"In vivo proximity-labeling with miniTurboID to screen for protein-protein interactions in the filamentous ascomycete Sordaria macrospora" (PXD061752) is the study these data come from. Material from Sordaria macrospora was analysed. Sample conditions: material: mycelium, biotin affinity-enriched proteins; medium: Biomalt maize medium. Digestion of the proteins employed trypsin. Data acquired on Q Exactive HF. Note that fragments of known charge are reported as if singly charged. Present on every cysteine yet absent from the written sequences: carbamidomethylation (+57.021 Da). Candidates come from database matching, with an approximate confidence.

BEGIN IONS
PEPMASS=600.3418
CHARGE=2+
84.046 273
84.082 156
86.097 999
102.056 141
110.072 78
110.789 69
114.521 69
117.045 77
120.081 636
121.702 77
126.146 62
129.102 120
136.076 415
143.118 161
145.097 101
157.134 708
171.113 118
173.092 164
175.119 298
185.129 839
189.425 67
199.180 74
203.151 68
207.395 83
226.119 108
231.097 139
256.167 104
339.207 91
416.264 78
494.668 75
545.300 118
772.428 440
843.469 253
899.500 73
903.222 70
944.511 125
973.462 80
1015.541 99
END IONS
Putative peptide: ALATAGGIEAVAR
Conf.: confident
Modified residues: none | Formula: C51H90N16O17 | Calculated mass: 1198.6670 Da | Matched intensity: 66% | Bonds covered: 7 of 12 | Precursor neutral mass: 1198.669 Da
Peak annotations: 175.119 [y1], 416.264 [y4], 545.300 [y5], 772.428 [y8], 843.469 [y9], 944.511 [y10], 1015.541 [y11], 185.129 [b2], 256.167 [b3], 339.207 [b4-H2O], 157.134 [a2], 143.118 [internal GI-CO], 145.097 [internal AT-CO], 171.113 [internal GI], 173.092 [internal AT], 84.046 [Imm-E-H2O], 86.097 [Imm-L/I], 102.056 [Imm-E]